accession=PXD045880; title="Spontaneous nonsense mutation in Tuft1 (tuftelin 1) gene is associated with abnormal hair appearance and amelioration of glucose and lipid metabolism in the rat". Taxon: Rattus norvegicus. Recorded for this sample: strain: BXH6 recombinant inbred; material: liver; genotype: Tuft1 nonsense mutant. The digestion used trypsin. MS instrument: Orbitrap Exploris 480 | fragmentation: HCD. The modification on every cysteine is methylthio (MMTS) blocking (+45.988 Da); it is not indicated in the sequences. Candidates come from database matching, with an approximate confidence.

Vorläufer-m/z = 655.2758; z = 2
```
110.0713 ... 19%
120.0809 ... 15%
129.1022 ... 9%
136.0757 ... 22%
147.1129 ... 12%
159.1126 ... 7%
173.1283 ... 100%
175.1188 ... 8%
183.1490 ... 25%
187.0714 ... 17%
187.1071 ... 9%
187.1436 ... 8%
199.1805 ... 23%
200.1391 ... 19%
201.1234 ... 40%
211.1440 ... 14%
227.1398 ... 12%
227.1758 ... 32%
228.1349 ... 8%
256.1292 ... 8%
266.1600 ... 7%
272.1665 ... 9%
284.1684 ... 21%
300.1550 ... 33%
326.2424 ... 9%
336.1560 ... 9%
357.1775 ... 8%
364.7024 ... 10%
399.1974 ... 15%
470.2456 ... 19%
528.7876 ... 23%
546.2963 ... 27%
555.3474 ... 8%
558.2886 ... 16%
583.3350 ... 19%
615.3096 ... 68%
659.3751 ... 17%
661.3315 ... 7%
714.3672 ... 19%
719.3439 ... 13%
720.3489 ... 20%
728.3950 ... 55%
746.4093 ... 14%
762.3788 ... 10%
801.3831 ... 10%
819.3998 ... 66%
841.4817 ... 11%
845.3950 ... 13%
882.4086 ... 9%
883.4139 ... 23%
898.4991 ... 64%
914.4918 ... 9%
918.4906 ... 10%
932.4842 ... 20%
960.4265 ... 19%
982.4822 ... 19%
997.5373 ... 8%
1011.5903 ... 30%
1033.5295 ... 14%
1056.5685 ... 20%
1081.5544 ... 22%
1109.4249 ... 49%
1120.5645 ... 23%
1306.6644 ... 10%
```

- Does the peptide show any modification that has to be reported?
  No, none to report.

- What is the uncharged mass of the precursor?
  Evaluating 2 × (m/z − 1.00728) gives 1308.537 Da.

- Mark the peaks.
  147.1129 = y1 +K, 399.1974 = y3 +HD, 714.3672 = y6 +MLA, 845.3950 = y7 +M, 960.4265 = y8 +D, 1109.4249 = y9 +C, 201.1234 = b2 +SL, 129.1022 = y1-H2O, 173.1283 = a2, 110.0713 = H immonium

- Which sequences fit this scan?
  SLCDMMLAHDK [0.95]
Probable co-eluting peptide: GEILGLLGPEGAGK [z=2] - 187.0714 = b2, 300.1550 = b3, 558.2886 = y6, 615.3096 = y7, 728.3950 = y8, 841.4817 = y9, 898.4991 = y10